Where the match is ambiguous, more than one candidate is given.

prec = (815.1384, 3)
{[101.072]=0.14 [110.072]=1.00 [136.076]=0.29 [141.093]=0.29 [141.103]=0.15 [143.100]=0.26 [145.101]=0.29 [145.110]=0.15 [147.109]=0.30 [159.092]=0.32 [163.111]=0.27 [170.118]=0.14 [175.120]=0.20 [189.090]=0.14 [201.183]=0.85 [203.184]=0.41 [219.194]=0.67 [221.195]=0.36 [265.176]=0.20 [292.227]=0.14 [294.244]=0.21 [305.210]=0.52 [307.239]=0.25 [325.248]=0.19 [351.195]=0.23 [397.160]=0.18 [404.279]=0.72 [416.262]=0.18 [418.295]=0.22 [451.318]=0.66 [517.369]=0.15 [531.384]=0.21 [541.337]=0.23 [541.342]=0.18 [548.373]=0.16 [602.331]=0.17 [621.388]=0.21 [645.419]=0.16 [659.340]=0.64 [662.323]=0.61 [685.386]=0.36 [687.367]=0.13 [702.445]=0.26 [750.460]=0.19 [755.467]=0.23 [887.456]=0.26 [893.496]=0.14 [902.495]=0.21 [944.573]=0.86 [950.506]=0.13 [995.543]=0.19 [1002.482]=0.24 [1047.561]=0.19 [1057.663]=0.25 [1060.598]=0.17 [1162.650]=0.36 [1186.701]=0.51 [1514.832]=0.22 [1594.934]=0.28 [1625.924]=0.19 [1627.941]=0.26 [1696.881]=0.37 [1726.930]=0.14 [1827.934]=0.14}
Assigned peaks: 451.32 is y1 +K(+304.21) | 685.39 is y3 +SM(+15.99) | 404.28 is b1 +(+304.21)-V | 517.37 is b2 +L | 645.42 is b3 +Q | 702.45 is b4 +G | 944.57 is b6 +LE | 1057.66 is b7 +I | 1186.70 is b8 +E | 621.39 is y3-CH4SO | 995.54 is y6-H2O | 101.07 is immonium Q
Ranking:
- (+304.21)-VLQGLEIELQSQLSM(+15.99)K(+304.21) as its M+3 isotope (0.98)
Formula: C93[13C]14H186N26[15N]2O33S; Calculated monoisotopic mass: 2439.3868 Da; Explained intensity: 24%; Protein's organism: Homo sapiens

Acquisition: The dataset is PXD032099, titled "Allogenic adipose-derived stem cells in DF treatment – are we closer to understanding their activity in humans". The sample was prepared from Homo sapiens. Sample details: material: wound scraping; clinical group: neuropathic diabetic foot ulcer. Protease used: trypsin. Source instrument: Q Exactive. The peak lists were processed by MaxQuant, which moves fragments of known charge to their 1+ m/z.